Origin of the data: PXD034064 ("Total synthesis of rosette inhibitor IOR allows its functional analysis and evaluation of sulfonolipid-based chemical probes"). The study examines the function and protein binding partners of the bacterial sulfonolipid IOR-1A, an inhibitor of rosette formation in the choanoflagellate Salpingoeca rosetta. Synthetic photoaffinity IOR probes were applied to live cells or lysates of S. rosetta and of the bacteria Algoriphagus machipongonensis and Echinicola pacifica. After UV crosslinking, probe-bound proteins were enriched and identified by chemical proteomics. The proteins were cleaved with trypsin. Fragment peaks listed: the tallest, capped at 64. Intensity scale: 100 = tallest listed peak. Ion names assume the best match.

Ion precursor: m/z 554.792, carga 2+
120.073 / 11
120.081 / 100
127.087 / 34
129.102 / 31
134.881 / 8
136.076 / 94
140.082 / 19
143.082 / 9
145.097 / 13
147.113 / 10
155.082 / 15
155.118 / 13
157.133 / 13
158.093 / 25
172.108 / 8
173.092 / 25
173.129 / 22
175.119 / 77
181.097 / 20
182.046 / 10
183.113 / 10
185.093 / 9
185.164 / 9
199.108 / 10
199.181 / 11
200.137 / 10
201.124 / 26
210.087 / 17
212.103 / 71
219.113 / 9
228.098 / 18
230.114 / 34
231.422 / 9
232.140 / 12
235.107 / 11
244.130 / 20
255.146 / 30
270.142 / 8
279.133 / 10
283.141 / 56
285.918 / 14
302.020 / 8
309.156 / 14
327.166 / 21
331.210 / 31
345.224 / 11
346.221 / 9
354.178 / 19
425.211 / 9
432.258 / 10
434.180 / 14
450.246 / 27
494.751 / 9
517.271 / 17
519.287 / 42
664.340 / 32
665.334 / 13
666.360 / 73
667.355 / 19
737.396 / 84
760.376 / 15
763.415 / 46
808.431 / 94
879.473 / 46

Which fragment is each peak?
175.119 = y1 | 232.140 = y2 | 345.224 = y3 | 432.258 = y4 | 519.287 = y5 | 666.360 = y6 | 737.396 = y7 | 808.431 = y8 | 879.473 = y9 | 230.114 = b3 | 158.093 = y1-NH3 | 517.271 = y11-H2O^2+ | 212.103 = b3-H2O | 283.141 = b4-H2O | 354.178 = b5-H2O | 425.211 = b6-H2O | 143.082 = internal AA | 145.097 = internal AT-CO | 155.082 = internal AT-H2O | 173.092 = internal AT | 173.129 = internal SL-CO | 183.113 = internal SL-H2O | 201.124 = internal SL | 219.113 = internal AF | 235.107 = internal FS | 244.130 = internal ATA | 120.081 = immonium F

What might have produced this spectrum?
GATAAAFSSLGR, high, 99%

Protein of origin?
RAVE complex protein Rav1 C-terminal domain-containing protein (PTSG_11099, F2US50, Salpingoeca rosetta), residues 967 to 978.

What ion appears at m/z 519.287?
You are looking at y5 at m/z 519.287, which corresponds to the last 5 residues (SSLGR), charge 1+.